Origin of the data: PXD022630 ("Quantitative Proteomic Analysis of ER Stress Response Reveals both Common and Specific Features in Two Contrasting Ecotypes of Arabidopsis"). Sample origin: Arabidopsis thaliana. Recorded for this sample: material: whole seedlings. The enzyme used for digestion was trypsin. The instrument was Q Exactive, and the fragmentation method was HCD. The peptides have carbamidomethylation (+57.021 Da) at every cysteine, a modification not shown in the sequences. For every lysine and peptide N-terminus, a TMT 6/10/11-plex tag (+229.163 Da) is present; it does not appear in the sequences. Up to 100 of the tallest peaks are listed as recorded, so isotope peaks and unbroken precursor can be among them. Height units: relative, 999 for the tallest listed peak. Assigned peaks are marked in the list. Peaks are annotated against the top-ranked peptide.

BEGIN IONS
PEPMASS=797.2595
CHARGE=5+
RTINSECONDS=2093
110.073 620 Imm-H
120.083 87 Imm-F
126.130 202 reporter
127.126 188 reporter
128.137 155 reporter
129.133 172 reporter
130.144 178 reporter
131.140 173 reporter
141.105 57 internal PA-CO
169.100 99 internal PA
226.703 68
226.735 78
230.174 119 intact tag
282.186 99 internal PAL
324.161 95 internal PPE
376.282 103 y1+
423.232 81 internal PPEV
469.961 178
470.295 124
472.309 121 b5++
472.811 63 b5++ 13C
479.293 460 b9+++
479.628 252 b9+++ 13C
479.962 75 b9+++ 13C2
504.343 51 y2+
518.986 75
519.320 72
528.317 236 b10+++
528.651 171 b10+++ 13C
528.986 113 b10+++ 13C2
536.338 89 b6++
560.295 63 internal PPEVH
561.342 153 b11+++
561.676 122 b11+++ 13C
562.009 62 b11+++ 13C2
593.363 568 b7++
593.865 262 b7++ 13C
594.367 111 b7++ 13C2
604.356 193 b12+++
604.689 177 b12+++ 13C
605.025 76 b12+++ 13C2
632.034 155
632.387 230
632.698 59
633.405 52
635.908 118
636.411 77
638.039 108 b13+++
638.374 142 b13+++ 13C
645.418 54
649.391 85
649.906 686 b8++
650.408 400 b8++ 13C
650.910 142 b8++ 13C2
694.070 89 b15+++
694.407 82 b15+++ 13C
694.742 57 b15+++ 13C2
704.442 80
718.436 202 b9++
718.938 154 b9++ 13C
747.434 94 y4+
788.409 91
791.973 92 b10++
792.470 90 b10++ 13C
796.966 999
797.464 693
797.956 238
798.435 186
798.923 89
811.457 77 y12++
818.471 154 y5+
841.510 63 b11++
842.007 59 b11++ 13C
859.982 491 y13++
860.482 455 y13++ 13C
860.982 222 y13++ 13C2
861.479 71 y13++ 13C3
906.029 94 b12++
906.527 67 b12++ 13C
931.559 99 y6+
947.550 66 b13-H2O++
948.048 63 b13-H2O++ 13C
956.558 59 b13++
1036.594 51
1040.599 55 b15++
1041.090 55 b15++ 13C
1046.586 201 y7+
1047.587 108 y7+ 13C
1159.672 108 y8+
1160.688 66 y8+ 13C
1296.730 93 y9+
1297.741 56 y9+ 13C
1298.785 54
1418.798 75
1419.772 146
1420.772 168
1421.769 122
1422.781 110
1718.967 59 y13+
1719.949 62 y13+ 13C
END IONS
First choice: KLAGDQNLHFVETPALAPPEVHIDIADQQK (99%)
PTMs: only the fixed ones
Elemental formula: C171[13C]12H292N43[15N]3O52
Monoisotopic mass: 3981.1932 Da
Intensity explained: 71%
Backbone bonds with an ion: 20 of 29
Measured neutral mass: 3981.261 Da
Stretches of unproven order: K1-D5, P14-A15, L16-A17, P19-V21, D27-Q28